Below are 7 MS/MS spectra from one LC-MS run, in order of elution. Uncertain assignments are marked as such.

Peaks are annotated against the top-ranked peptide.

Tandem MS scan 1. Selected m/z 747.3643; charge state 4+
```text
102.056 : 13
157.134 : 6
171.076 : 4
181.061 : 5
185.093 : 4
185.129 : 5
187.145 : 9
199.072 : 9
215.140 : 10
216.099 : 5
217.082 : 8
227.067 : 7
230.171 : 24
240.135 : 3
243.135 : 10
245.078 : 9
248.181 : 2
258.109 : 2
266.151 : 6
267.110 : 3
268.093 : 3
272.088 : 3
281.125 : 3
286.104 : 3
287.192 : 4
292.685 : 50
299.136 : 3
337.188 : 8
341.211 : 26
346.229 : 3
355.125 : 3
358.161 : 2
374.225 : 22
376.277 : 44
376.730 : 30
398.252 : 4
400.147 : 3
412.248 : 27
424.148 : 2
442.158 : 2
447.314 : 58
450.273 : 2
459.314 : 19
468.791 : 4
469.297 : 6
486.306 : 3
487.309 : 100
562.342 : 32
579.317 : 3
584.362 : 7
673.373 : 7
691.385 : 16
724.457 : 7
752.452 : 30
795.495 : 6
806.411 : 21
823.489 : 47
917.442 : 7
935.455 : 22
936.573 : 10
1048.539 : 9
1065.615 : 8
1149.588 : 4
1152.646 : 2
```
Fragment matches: 376.28: y1 +K(+229.16), 447.31: y2 +A, 562.34: y3 +D, 691.39: y4 +E, 806.41: y5 +D, 935.46: y6 +E, 1048.54: y7 +I, 1149.59: y8 +T, 287.19: b1 +(+229.16)-G, 374.23: b2 +S, 487.31: b3 +L, 584.36: b4 +P, 752.45: b6 +PA, 823.49: b7 +A, 936.57: b8 +L, 1065.62: b9 +E, 1152.65: b10 +S, 673.37: y4-H2O, 337.19: y4-H2O²⁺, 917.44: y6-H2O, 469.30: b3-H2O, 346.23: a2, 459.31: a3, 724.46: a6, 795.50: a7, 157.13: int. AL-CO, 185.13: int. AL, 187.15: int. TI-CO, 199.07: int. ES-H2O, 215.14: int. TI, 216.10: int. TN, 217.08: int. ES, 227.07: int. ED-H2O, 240.14: int. PAA, 243.14: int. LE, 245.08: int. ED, 266.15: int. PPA, 358.16: int. IED, 450.27: int. PPAAL, 579.32: int. PPAALE, 102.06: E immonium, 230.17: cleaved tag
Peptide: (+229.16)-GSLPPAALESS(+79.97)DSTNTTIEDEDAK(+229.16)
Match confidence: 30%
Also possible: (+229.16)-GSLPPAALESSDS(+79.97)TNTTIEDEDAK(+229.16) (confidence 30%); (+229.16)-GSLPPAALESSDST(+79.97)NTTIEDEDAK(+229.16) (confidence 20%); (+229.16)-GSLPPAALESSDSTNT(+79.97)TIEDEDAK(+229.16) (confidence 10%)

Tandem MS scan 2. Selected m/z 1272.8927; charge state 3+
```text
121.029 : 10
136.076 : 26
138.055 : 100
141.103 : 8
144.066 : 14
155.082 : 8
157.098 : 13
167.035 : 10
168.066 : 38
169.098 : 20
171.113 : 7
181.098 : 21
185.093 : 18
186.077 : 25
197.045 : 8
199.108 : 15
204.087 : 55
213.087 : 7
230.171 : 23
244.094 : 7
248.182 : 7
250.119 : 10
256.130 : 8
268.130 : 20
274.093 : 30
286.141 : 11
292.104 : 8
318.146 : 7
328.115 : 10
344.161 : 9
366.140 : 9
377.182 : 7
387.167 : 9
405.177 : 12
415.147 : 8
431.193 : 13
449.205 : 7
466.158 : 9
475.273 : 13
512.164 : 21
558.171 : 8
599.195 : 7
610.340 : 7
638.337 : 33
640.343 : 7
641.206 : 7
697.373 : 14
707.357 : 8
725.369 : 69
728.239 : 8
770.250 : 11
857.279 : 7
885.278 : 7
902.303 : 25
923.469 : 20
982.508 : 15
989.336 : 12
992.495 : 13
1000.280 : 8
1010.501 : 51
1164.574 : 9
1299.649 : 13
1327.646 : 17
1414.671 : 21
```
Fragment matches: 1000.28: y8, 475.27: b3 +(+229.16)-GST, 638.34: b4 +Y, 725.37: b5 +S, 923.47: b7 +PT, 1010.50: b8 +S, 1164.57: b10 +PG, 1327.65: b11 +Y, 1414.67: b12 +S, 244.09: y2-H2O, 902.30: y8-H3PO4, 989.34: y9-H3PO4, 707.36: b5-H2O, 992.50: b8-H2O, 610.34: a4, 697.37: a5, 982.51: a8, 1299.65: a11, 256.13: int. SPA, 268.13: int. SPT-H2O, 286.14: int. SPT, 318.15: int. PGY, 328.12: int. PDD, 405.18: int. SPGY, 415.15: int. SPDD, 449.21: int. TYSP, 136.08: Y immonium, 230.17: cleaved tag
Peptide: (+229.16)-GSTYSPTSPGYSPTSPTYSLTSPAISPDDS(+79.97)DEEN
Match confidence: 80%
Also possible: (+229.16)-GSTYSPTSPGYSPTSPTYSLTSPAIS(+79.97)PDDSDEEN (confidence 5%)

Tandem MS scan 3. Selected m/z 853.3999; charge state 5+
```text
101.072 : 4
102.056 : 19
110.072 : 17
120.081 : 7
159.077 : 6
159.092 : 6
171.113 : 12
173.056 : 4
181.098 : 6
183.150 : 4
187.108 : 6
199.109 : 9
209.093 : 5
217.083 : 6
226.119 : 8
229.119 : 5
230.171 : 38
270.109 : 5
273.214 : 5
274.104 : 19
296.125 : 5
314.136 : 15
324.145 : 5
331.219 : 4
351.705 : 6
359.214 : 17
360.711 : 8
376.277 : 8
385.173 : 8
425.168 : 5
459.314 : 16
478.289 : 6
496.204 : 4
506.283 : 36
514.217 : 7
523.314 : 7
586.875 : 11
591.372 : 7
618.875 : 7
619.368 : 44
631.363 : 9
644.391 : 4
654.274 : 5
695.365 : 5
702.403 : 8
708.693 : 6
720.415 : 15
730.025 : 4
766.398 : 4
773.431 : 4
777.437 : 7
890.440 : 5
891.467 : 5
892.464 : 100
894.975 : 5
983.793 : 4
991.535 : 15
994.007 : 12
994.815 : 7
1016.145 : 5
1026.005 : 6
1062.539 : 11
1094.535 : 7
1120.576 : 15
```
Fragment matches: 376.28: y1 +K(+229.16), 523.31: y2 +M(+15.99), 695.37: y4 +GD, 766.40: y5 +A, 618.88: y7²⁺ +K(+229.16)L, 359.21: b1 +(+229.16)-E, 506.28: b2 +F, 619.37: b3 +I, 720.42: b4 +T, 777.44: b5 +G, 892.46: b6 +D, 991.54: b7 +V, 1120.58: b8 +E, 459.31: y2-CH4SO, 631.36: y4-CH4SO, 586.88: y7-CH4SO²⁺, 1026.01: y14-H3PO4²⁺, 1094.54: y15-H3PO4²⁺, 702.40: b4-H2O, 331.22: a1, 478.29: a2, 591.37: a3, 159.08: int. TG, 171.11: int. PT-CO, 173.06: int. GD, 181.10: int. PT-H2O, 199.11: int. PT, 217.08: int. TD, 229.12: int. VE, 274.10: int. TGD, 296.13: int. PTD-H2O, 314.14: int. PTD, 324.15: int. WH, 385.17: int. PTDA, 514.22: int. PTDAE, 102.06: E immonium, 110.07: H immonium, 120.08: F immonium, 159.09: W immonium, 230.17: cleaved tag
Peptide: (+229.16)-EFITGDVEPTDAESAWHS(+79.97)ENEEEDK(+229.16)LAGDM(+15.99)K(+229.16)
Match confidence: 90%
Also possible: nothing close
Modifications: a TMT 6/10/11-plex tag on the N-terminus, phosphorylation on S18, a TMT 6/10/11-plex tag on K25, oxidation on M30 and a TMT 6/10/11-plex tag on K31; Monoisotopic mass: 4261.9495 Da; Intensity explained: 80%

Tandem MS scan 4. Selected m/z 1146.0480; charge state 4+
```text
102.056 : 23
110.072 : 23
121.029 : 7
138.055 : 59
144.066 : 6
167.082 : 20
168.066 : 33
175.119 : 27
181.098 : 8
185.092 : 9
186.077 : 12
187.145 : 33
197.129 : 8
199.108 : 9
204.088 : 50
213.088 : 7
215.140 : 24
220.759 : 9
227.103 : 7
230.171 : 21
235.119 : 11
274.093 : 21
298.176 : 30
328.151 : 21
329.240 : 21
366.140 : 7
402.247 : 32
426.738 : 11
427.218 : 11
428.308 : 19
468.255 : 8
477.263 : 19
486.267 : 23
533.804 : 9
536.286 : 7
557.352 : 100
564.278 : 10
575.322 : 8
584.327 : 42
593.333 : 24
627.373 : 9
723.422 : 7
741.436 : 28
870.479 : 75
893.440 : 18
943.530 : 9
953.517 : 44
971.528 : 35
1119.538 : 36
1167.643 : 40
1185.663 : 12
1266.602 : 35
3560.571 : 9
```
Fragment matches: 175.12: y1 +R, 402.25: y3 +VQ, 893.44: y8, 1119.54: y10 +PE, 1266.60: y11 +F, 329.24: b1 +(+229.16)-V, 428.31: b2 +V, 557.35: b3 +E, 741.44: b5 +PS, 870.48: b6 +E, 971.53: b7 +T, 1185.66: b9 +LT, 723.42: b5-H2O, 953.52: b7-H2O, 1167.64: b9-H2O, 943.53: a7, 167.08: int. PS-H2O, 181.10: int. TP-H2O, 185.09: int. PS, 187.15: int. TL-CO, 197.13: int. TL-H2O, 199.11: int. TP, 215.14: int. TL, 227.10: int. EP, 235.12: int. HP, 328.15: int. ETP, 427.22: int. PTEV, 564.28: int. PTEVH, 102.06: E immonium, 110.07: H immonium, 230.17: cleaved tag
Peptide: (+229.16)-VVEPSETLTIVSETPTEVHPEPS(+79.97)PSTM(+15.99)DFPESSTTDVQR
Match confidence: 40%
Also possible: (+229.16)-VVEPSETLTIVSET(+79.97)PTEVHPEPSPSTM(+15.99)DFPESSTTDVQR (confidence 20%); (+229.16)-VVEPSETLTIVSETPTEVHPEPSPS(+79.97)TM(+15.99)DFPESSTTDVQR (confidence 10%); (+229.16)-VVEPSETLTIVSETPTEVHPEPSPST(+79.97)M(+15.99)DFPESSTTDVQR (confidence 5%)

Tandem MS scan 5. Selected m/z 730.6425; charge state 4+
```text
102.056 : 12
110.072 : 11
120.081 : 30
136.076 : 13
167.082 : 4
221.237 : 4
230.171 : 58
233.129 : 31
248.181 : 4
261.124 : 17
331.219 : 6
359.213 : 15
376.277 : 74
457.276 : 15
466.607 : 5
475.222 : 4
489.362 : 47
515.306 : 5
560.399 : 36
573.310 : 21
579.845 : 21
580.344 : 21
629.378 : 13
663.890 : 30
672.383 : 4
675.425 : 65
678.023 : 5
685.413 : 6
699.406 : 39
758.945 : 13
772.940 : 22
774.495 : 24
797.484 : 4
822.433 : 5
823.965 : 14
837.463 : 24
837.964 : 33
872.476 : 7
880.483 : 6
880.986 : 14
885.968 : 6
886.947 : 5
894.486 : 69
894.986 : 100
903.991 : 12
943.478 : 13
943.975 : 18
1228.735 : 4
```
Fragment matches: 376.28: y1 +K(+229.16), 489.36: y2 +I, 560.40: y3 +A, 675.43: y4 +D, 774.50: y5 +V, 359.21: b1 +(+229.16)-E, 573.31: b3 +VD, 672.38: b4 +V, 579.85: b6²⁺ +EK(+229.16), 629.38: b7²⁺ +V, 943.48: b12²⁺, 663.89: b8-H3PO4²⁺, 699.41: b9-H3PO4²⁺, 772.94: b10-H3PO4²⁺, 837.46: b11-H3PO4²⁺, 894.49: b12-H3PO4²⁺, 331.22: a1, 233.13: int. PY-CO, 261.12: int. PY, 475.22: int. PYVD, 102.06: E immonium, 120.08: F immonium, 136.08: Y immonium, 230.17: cleaved tag, 580.34: b6²⁺+i, 837.96: b11-H3PO4²⁺+i, 894.99: b12-H3PO4²⁺+i, 943.98: b12²⁺+i
Peptide: (+229.16)-EVDVEK(+229.16)VS(+79.97)AFENPYVDAIK(+229.16)
Match confidence: 99%
Also possible: nothing close
Modifications: a TMT 6/10/11-plex tag on the N-terminus, a TMT 6/10/11-plex tag on K6, phosphorylation on S8 and a TMT 6/10/11-plex tag on K19; Monoisotopic mass: 2918.5287 Da; Intensity explained: 85%

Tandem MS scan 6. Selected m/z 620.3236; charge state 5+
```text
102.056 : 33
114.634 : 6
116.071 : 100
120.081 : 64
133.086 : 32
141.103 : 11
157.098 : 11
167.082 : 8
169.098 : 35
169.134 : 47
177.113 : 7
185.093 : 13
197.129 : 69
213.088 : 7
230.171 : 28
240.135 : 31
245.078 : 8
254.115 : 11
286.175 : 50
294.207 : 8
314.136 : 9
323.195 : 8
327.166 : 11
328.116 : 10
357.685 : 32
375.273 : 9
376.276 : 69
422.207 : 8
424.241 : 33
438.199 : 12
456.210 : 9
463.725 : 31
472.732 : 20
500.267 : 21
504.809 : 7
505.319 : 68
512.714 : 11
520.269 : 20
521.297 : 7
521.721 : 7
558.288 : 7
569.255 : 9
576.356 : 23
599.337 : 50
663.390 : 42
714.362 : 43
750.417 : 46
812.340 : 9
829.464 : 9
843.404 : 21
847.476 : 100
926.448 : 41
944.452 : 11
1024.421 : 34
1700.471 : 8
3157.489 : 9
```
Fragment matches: 376.28: y1 +K(+229.16), 505.32: y2 +E, 576.36: y3 +A, 663.39: y4 +S, 750.42: y5 +S, 847.48: y6 +P, 424.24: y6²⁺, 812.34: b6, 323.20: y4-H2O²⁺, 829.46: y6-H2O, 500.27: b4-H3PO4, 599.34: b5-H3PO4, 714.36: b6-H3PO4, 843.40: b7-H3PO4, 944.45: b8-H3PO4, 1024.42: b8-H2O, 141.10: int. PA-CO, 157.10: int. PS-CO, 167.08: int. PS-H2O, 169.10: int. PA, 169.13: int. PV-CO, 185.09: int. PS, 197.13: int. PV, 240.14: int. PAA, 245.08: int. DE, 314.14: int. SEP, 327.17: int. PAAS, 456.21: int. PAASE, 102.06: E immonium, 120.08: F immonium, 230.17: cleaved tag
Peptide: (+229.16)-GSGS(+79.97)VDETLFALPAASEPVIPSSAEK(+229.16)
Match confidence: 60%
Also possible: (+229.16)-GS(+79.97)GSVDETLFALPAASEPVIPSSAEK(+229.16) (confidence 30%)

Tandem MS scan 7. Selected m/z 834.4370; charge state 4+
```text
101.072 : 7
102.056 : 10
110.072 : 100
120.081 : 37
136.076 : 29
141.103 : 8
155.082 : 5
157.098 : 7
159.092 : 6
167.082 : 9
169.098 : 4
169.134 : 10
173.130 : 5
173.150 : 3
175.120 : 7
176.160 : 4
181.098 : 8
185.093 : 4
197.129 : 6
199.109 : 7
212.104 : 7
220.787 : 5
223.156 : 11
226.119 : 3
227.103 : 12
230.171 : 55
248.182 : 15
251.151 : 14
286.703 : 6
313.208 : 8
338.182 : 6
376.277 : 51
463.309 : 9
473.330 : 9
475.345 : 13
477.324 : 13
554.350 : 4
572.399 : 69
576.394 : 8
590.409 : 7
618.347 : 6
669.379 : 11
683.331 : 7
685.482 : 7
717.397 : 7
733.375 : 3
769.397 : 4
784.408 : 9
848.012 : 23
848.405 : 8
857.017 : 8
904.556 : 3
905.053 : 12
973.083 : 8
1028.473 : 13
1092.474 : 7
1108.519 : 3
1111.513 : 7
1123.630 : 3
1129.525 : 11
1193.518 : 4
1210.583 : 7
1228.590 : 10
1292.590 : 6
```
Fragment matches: 376.28: y1 +K(+229.16), 475.35: y2 +V, 572.40: y3 +P, 286.70: y3²⁺, 685.48: y4 +I, 618.35: b3 +(+229.16)-M(+15.99)LQ, 733.38: b4 +D, 848.41: b5 +D, 1092.47: b7 +ED, 1193.52: b8 +T, 1292.59: b9 +V, 848.01: y13-H3PO4²⁺, 904.56: y14-H3PO4²⁺, 973.08: y15-H3PO4²⁺, 554.35: b3-CH4SO, 669.38: b4-CH4SO, 784.41: b5-CH4SO, 1028.47: b7-CH4SO, 1129.53: b8-CH4SO, 1228.59: b9-CH4SO, 169.13: int. PV-CO, 197.13: int. PV, 223.16: int. HL-CO, 251.15: int. HL, 338.18: int. TVH, 101.07: Q immonium, 102.06: E immonium, 110.07: H immonium, 120.08: F immonium, 230.17: cleaved tag
Peptide: (+229.16)-M(+15.99)LQDDEDTVHLPFERGS(+79.97)LLQIPVK(+229.16)
Match confidence: 99%
Also possible: nothing close
Modifications: a TMT 6/10/11-plex tag on the N-terminus, oxidation on M1, phosphorylation on S17 and a TMT 6/10/11-plex tag on K24; Monoisotopic mass: 3333.7086 Da; Intensity explained: 67%

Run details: Sample from Mus musculus. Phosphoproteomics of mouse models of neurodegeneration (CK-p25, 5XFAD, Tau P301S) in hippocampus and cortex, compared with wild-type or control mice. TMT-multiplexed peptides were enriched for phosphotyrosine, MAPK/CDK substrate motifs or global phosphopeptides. Sample details: method: TMT labelled, phosphopeptide enrichment, LC-MS/MS. Protein cleavage by trypsin. Tandem mass spectra were obtained by HCD.